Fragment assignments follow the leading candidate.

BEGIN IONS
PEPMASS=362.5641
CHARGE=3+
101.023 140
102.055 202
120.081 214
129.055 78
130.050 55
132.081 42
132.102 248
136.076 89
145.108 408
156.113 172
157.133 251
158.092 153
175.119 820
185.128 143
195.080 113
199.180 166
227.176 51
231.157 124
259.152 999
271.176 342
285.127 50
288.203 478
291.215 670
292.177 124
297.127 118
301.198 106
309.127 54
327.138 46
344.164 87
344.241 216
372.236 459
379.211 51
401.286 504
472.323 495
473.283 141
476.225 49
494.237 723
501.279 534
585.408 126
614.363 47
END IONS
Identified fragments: 175.119 is y1, 288.203 is y2, 401.286 is y3, 472.323 is y4, 585.408 is y5, 259.152 is b1, 372.236 is b2, 501.279 is b3, 614.363 is b4, 158.092 is y1-NH3, 271.176 is y2-NH3, 231.157 is a1, 344.241 is a2, 473.283 is a3, 157.133 is int(LA-CO), 185.128 is int(LA), 199.180 is int(II-CO), 227.176 is int(II), 102.055 is immonium E, 145.108 is tag ion
Peptide candidates:
- (+144.10)-NIELAIIR: confident
Monoisotopic mass: 1084.6726 Da
Precursor error: -2.0 ppm
Matched intensity: 67%
From protein: Proteasome subunit alpha type-8 (Psma8, Q9CWH6)
Taxon: Mus musculus
Residues the ladder does not order: none

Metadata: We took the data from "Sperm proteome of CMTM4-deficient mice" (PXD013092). The sample was taken from Mus musculus. Experimental condition: material: sperm; itraq mix: Cmtm4 knockout and wild type. Cleavage enzyme: trypsin. Note that the instrument was Q Exactive.